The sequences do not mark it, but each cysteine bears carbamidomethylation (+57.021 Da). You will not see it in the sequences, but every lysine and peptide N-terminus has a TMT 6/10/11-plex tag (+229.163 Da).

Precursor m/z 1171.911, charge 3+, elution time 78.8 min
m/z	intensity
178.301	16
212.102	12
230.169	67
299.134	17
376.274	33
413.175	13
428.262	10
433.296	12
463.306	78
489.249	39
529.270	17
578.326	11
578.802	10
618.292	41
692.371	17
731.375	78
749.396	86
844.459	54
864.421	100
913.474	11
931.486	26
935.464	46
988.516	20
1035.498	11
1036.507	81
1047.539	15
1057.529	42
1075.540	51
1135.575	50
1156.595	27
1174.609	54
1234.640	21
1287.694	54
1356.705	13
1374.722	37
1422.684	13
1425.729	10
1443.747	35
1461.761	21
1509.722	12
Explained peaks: internal-PN 212.102; cleaved tag 230.169; internal-SPN 299.134; y1 376.274; internal-PNSN 413.175; y2 463.306; b3 489.249; y3 578.326; b4 618.292; y4 692.371; b5 731.375; y5 749.396; b6 844.459; y6 864.421; b7-H2O 913.474; b7 931.486; y7 935.464; b8 988.516; y8 1036.507; b9-H2O 1057.529; b9 1075.540; y9 1135.575; b10-H2O 1156.595; b10 1174.609; y10 1234.640; b11 1287.694; b12-H2O 1356.705; b12 1374.722; b13-H2O 1443.747; b13 1461.761; y13 1509.722
Putative peptide: GSDELLSGSVLSSPNSNMSGMVVTAN[Deamidated]GNDSK, probability 0.99
Modified residues: deamidation on N26 | Formula: C138[13C]8H243N37[15N]2O56S2 | Explained intensity: 92% | Bond coverage: 22 of 30 | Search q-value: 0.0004 | Order taken from the database: G1-D3, P14-M18, S19-M21

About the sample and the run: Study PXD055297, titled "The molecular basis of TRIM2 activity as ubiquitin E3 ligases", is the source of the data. Species in the dataset: Homo sapiens and Mus musculus. Recorded for this sample: method: TMT isobaric labelling, high pH reversed-phase fractionation, nanoLC-MS/MS DDA; fraction: fraction 11. The proteins had been digested by trypsin. The peptide ions were fragmented by HCD.